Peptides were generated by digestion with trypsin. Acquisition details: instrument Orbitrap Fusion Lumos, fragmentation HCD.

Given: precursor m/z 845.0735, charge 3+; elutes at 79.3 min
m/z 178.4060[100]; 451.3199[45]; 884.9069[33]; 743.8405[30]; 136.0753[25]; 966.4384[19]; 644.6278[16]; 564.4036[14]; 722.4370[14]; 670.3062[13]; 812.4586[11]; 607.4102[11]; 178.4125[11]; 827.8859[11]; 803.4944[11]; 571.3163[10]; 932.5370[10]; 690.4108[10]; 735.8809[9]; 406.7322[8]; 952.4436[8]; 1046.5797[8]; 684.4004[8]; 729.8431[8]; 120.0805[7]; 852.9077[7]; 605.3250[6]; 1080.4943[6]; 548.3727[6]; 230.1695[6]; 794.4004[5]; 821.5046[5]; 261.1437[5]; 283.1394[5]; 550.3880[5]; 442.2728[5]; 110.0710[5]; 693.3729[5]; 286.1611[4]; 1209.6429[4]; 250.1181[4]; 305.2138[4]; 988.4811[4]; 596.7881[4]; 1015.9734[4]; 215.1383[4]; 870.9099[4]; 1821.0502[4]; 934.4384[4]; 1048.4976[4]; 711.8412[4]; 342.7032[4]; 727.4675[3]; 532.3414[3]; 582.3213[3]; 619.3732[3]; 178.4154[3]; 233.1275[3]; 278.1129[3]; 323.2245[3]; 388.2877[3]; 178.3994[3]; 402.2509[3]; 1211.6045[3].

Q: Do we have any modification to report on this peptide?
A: Yes. Present: a TMTpro tag on the N-terminus and oxidation on M10.

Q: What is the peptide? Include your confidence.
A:
#1 [TMTpro]-GYGPDGHFGM[Oxidation]FPANYVELIE | near certain

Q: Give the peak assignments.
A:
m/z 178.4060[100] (none); 451.3199[45] (none); 884.9069[33] (b14 2+); 743.8405[30] (b11 2+); 136.0753[25] (immonium Y); 966.4384[19] (b15 2+); 644.6278[16] (none); 564.4036[14] (none); 722.4370[14] (none); 670.3062[13] (b10 2+); 812.4586[11] (none); 607.4102[11] (none); 178.4125[11] (none); 827.8859[11] (b13 2+); 803.4944[11] (none); 571.3163[10] (none); 932.5370[10] (none); 690.4108[10] (none); 735.8809[9] (none); 406.7322[8] (none); 952.4436[8] (none); 1046.5797[8] (none); 684.4004[8] (none); 729.8431[8] (none); 120.0805[7] (immonium F); 852.9077[7] (none); 605.3250[6] (none); 1080.4943[6] (b17 2+); 548.3727[6] (none); 230.1695[6] (none); 794.4004[5] (b5); 821.5046[5] (none); 261.1437[5] (y2); 283.1394[5] (internal PAN); 550.3880[5] (none); 442.2728[5] (none); 110.0710[5] (immonium H); 693.3729[5] (none); 286.1611[4] (none); 1209.6429[4] (none); 250.1181[4] (none); 305.2138[4] (whole tag); 988.4811[4] (b7); 596.7881[4] (b9 2+); 1015.9734[4] (b16 2+); 215.1383[4] (none); 870.9099[4] (none); 1821.0502[4] (none); 934.4384[4] (none); 1048.4976[4] (none); 711.8412[4] (none); 342.7032[4] (none); 727.4675[3] (none); 532.3414[3] (none); 582.3213[3] (b3); 619.3732[3] (none); 178.4154[3] (none); 233.1275[3] (none); 278.1129[3] (none); 323.2245[3] (none); 388.2877[3] (none); 178.3994[3] (none); 402.2509[3] (none); 1211.6045[3] (none).